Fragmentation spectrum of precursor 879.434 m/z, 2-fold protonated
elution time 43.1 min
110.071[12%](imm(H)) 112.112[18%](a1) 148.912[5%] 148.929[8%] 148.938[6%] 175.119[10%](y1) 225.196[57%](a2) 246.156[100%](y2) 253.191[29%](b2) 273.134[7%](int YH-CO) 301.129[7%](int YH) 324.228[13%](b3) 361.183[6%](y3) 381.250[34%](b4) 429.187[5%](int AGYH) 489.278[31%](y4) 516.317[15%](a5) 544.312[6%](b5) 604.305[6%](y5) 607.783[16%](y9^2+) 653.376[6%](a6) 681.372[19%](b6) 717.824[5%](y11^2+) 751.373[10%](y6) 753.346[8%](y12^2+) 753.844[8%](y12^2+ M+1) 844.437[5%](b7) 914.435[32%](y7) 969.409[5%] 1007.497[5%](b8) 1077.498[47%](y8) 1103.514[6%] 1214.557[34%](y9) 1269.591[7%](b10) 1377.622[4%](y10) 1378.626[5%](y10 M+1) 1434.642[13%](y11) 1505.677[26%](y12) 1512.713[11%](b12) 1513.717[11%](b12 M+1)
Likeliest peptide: [+26.0157]-LLAGYHYYFDKDAR (prob. 0.90)
Mods: an acetaldehyde adduct on the N-terminus; Theoretical neutral mass: 1756.8573 Da; Matched intensity: 95%; Cleavages seen: 12 of 13; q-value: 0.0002; Order not shown by the fragments: L1-L2

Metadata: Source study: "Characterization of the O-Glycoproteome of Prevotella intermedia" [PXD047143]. Species of origin: Prevotella intermedia ATCC 25611 = DSM 20706. Conditions of this sample: strain: ATCC 25611. The protease used was trypsin. Source instrument: Orbitrap Fusion Lumos.